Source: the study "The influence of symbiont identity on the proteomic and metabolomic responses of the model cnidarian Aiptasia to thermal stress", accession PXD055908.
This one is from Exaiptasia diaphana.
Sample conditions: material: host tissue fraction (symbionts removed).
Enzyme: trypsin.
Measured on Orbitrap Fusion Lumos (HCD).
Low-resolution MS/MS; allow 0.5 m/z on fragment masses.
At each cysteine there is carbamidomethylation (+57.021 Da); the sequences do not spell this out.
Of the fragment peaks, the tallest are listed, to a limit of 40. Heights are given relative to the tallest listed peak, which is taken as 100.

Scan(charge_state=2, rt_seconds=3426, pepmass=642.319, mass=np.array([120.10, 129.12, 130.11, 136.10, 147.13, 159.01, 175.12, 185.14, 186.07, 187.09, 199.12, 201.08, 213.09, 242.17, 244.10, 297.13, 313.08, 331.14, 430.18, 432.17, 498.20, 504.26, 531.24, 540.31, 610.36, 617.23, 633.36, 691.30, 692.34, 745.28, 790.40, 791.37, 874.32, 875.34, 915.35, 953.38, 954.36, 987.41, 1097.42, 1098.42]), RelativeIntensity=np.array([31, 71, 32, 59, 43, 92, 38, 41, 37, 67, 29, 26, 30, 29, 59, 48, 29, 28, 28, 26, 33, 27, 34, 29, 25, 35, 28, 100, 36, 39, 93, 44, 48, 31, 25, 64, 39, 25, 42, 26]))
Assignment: DAGSYVCTGLIK (99%)
PTMs: only the fixed ones | Formula: C55H90N14O19S | Intensity explained: 62% | Cleavages seen: 8 of 11 | From protein: Ig-like domain-containing protein (A0A913WWY5) | Protein's organism: Exaiptasia diaphana
Explained peaks: 129.12: y1-H2O | 136.10: immonium Y | 147.13: y1 | 159.01: a2 | 187.09: b2 | 242.17: y2-H2O | 244.10: b3 | 313.08: b4-H2O | 331.14: b4 | 430.18: y4 | 531.24: y5 | 540.31: y10-H2O^2 | 633.36: p-H2O^2 | 691.30: y6 | 692.34: y6 iso1 | 790.40: y7 | 791.37: y7 iso1 | 953.38: y8 | 954.36: y8 iso1 | 1097.42: y10 | 1098.42: y10 iso1